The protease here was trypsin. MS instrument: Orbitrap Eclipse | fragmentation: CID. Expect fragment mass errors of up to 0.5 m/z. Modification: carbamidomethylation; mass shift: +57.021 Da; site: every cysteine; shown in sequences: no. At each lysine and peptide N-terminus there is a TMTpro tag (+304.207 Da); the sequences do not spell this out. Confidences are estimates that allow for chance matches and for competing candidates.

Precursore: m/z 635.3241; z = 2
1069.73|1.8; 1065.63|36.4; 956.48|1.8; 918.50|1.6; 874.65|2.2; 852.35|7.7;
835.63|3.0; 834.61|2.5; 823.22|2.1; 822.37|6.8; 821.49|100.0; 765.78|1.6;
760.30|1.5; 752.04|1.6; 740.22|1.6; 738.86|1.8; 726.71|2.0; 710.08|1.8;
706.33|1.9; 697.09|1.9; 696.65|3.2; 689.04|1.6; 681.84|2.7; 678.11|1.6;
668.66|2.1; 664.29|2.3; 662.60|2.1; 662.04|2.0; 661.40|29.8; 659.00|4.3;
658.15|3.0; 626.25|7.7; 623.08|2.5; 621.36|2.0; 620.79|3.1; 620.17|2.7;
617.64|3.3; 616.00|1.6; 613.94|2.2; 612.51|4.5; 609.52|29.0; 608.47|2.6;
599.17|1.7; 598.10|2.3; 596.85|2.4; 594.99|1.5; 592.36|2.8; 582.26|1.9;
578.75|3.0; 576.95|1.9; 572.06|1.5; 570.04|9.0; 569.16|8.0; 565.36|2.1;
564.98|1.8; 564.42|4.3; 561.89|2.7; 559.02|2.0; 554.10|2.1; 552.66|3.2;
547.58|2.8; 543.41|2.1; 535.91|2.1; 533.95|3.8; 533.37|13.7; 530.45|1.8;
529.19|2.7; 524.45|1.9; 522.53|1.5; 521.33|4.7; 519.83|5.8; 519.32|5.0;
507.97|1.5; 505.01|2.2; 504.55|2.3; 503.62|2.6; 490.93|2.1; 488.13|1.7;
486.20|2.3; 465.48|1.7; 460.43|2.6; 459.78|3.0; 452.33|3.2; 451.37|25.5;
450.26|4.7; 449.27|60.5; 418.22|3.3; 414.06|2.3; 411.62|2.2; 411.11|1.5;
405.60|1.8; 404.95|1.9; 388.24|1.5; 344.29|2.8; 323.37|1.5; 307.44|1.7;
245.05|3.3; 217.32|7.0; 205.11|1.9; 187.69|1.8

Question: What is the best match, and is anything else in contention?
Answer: IGWCPFW
Assignment confidence: 95%

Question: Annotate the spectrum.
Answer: y3 = 449.27; y3 iso1 = 450.26; y4 = 609.52; b3 = 661.40; b4 = 821.49; b4 iso1 = 822.37; y6 = 852.35; b6 = 1065.63